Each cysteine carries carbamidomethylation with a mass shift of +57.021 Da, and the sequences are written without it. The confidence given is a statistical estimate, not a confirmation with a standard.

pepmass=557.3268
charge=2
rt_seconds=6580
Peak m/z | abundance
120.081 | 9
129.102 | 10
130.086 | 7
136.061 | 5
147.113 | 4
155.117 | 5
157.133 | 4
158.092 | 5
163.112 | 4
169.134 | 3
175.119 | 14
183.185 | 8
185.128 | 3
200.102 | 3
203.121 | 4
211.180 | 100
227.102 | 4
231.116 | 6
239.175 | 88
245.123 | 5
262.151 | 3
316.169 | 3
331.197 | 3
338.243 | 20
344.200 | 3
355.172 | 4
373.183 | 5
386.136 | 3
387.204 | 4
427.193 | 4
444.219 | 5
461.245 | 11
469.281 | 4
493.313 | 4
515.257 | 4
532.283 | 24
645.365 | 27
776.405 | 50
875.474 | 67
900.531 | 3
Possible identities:
  (+26)-VLVMLAAQSR (confidence 0.85)
Modified residues: an acetaldehyde adduct on the N-terminus; Monoisotopic mass: 1112.6376 Da; Mass error: +1.3 ppm; Bond coverage: 7 of 9; Protein's organism: Homo sapiens; Neutral mass: 1112.639 Da
Ions assigned: 157.13 -> internal LA-CO | 158.09 -> y1-NH3 | 175.12 -> y1 | 185.13 -> internal LA | 200.10 -> internal AQ | 203.12 -> internal VM-CO | 211.18 -> a2 | 231.12 -> internal VM | 239.18 -> b2 | 245.12 -> y2-NH3 | 262.15 -> y2 | 316.17 -> internal MLA | 338.24 -> b3 | 344.20 -> internal LVM | 373.18 -> y3-NH3 | 387.20 -> internal MLAA | 444.22 -> y4-NH3 | 461.25 -> y4 | 469.28 -> b4 | 515.26 -> y5-NH3 | 532.28 -> y5 | 645.37 -> y6 | 776.41 -> y7 | 875.47 -> y8

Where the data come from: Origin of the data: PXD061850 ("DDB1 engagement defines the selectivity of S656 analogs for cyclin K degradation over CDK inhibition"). The sample material stems from Homo sapiens. Sample conditions: strain: OCI-AML5; material: cells. Proteins were subjected to digestion with trypsin. Measured on Q Exactive HF (HCD).